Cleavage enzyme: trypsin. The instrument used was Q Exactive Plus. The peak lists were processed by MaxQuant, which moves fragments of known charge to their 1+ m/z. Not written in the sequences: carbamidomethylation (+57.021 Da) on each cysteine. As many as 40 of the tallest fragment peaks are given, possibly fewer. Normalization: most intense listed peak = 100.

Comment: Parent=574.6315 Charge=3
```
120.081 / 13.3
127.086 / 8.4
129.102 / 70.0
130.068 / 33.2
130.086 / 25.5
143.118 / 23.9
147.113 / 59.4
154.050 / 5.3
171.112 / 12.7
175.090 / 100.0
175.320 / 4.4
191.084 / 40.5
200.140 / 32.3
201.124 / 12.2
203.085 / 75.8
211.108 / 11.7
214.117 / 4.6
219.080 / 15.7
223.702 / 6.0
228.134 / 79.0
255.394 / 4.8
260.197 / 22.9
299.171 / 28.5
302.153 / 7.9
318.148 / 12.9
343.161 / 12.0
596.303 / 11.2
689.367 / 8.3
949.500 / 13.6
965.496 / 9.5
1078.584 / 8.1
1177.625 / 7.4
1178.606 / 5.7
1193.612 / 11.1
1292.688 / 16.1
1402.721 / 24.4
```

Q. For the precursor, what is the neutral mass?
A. Taking the proton mass 1.00728 off the m/z and then multiplying by 3 gives 1720.873 Da.

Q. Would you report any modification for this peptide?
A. Reportable modification: yes; oxidation on M12.

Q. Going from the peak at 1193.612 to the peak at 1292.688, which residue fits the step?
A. A residue mass of 99.068, that of valine (V), matches the observed gap of 99.076.

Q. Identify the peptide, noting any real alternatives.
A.
1. MAVQVDISDKDM(ox)LLK (confidence 95%)

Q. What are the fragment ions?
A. 129.102 y1-H2O, 130.086 y1-NH3, 143.118 internal AV-CO, 147.113 y1, 171.112 internal AV, 175.090 a2, 200.140 internal VQ-CO, 201.124 internal IS, 203.085 b2, 228.134 internal VQ, 260.197 y2, 299.171 internal AVQ, 302.153 b3, 343.161 internal QVD, 965.496 y8, 1078.584 y9, 1193.612 y10, 1292.688 y11, 1402.721 y12-H2O

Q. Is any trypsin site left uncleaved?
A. After K10; 1 in total.

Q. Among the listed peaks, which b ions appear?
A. b2 and b3.